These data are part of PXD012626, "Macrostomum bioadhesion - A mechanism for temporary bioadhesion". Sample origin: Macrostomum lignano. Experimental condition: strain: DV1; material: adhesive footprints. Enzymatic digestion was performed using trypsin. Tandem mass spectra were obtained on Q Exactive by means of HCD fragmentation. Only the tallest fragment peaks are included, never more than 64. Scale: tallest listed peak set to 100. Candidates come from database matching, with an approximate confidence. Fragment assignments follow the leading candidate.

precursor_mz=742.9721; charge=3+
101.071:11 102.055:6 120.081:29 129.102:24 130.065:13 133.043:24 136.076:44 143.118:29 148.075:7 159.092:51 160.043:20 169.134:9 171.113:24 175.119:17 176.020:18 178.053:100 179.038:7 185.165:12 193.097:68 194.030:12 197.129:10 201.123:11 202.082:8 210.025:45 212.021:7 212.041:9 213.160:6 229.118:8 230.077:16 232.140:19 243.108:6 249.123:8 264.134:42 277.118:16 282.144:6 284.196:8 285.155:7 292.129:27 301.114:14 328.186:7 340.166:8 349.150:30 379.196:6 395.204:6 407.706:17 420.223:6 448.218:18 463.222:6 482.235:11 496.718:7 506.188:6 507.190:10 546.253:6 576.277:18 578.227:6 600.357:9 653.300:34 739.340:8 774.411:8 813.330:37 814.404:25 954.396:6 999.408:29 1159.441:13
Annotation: 175.119 y1+ | 232.140 y2+ | 395.204 y3+ | 482.235 y4+ | 653.300 y6+ | 813.330 y7+ | 999.408 y8+ | 1159.441 y9+ | 292.129 b2+ | 349.150 b3+ | 448.218 b4+ | 576.277 b5+ | 739.340 b6+ | 193.097 a1+ | 264.134 a2+ | 420.223 a4+ | 202.082 SN internal | 243.108 NQ internal | 285.155 GVQ internal | 101.071 immonium Q | 133.043 immonium C(cam) | 136.076 immonium Y | 159.092 immonium W
Peptide: (+57.02)-YAGVQYSNQC(+57.02)WC(+57.02)GNSYGR
Confidence: moderate
Neutral mass: 2225.894 Da